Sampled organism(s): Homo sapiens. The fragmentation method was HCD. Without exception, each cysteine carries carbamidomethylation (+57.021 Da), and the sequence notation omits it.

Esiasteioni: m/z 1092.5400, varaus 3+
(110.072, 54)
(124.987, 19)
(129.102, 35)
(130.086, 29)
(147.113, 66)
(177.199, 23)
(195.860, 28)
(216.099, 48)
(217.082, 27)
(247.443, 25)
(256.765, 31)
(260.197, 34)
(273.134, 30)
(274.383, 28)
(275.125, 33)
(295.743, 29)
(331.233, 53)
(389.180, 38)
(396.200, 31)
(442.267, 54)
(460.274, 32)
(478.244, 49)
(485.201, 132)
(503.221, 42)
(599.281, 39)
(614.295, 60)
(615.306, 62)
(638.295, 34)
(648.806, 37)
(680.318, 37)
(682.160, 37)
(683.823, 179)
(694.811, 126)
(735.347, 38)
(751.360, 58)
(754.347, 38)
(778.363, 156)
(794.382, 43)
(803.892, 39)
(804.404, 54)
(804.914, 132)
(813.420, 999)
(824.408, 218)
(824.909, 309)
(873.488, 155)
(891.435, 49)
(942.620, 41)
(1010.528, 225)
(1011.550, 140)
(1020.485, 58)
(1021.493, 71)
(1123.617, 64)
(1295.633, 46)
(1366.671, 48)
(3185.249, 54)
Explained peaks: {"y1+": 147.113, "y2+": 260.197, "y3+": 331.233, "y4+": 460.274, "y7+": 873.488, "y8+": 1010.528, "y9+": 1123.617, "y1-H2O+": 129.102, "y1-NH3+": 130.086, "y4-H2O+": 442.267, "y14-H2O++": 804.914, "a2+": 273.134, "immonium H": 110.072}
Rank 1: YHYGRFQEFHRKSEN[Deamidated]TAIHHYLEALK - 0.50; else YHYGRFQ[Deamidated]EFHRKSENTAIHHYLEALK - 0.25; else YHYGRFQEFHRKSENTAIHHYLEALK selected as M+1 - 0.15
Measured neutral mass: 3274.598 Da